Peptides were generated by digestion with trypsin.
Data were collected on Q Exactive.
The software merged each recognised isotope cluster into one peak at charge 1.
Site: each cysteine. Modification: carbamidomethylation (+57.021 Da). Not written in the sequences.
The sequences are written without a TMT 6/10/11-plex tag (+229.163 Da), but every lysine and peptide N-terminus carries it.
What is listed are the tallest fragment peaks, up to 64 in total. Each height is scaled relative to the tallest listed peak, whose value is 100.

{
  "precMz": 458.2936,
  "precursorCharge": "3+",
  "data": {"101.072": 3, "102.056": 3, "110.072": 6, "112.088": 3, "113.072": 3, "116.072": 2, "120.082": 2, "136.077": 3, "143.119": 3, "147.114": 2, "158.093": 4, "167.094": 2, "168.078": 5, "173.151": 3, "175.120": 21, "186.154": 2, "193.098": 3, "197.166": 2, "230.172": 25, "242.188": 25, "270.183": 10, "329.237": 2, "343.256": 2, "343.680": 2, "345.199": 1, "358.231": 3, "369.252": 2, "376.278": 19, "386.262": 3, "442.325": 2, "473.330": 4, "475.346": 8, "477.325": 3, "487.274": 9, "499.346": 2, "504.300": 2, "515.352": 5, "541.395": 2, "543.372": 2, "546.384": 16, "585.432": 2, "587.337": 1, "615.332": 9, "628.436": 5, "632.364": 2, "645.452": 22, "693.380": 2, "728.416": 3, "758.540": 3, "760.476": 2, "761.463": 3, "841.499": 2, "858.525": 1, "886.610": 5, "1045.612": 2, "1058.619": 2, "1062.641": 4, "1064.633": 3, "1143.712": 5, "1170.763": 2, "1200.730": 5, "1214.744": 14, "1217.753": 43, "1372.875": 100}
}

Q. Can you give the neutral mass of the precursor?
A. Multiplying (m/z − 1.00728) by 3 gives a neutral mass of 1371.859 Da.

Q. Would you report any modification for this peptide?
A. None to report.

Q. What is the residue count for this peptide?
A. 8 residues long.

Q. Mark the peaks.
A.
- 101.072: Imm-Q
- 102.056: Imm-E
- 112.088: Imm-R-NH3
- 158.093: y1-NH3
- 175.120: y1
- 230.172: intact tag
- 358.231: b2
- 487.274: b3
- 515.352: y2-NH3
- 587.337: a4
- 615.332: b4
- 628.436: y3-NH3
- 645.452: y3
- 728.416: b5
- 758.540: y4
- 841.499: b6
- 886.610: y5
- 1372.875: p

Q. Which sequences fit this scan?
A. GAEQILKR, confident, 99%

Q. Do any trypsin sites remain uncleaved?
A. Yes: after K7 (1 in all).

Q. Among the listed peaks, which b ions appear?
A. b2, b3, b4, b5 and b6.

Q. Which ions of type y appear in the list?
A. y1, y3, y4 and y5.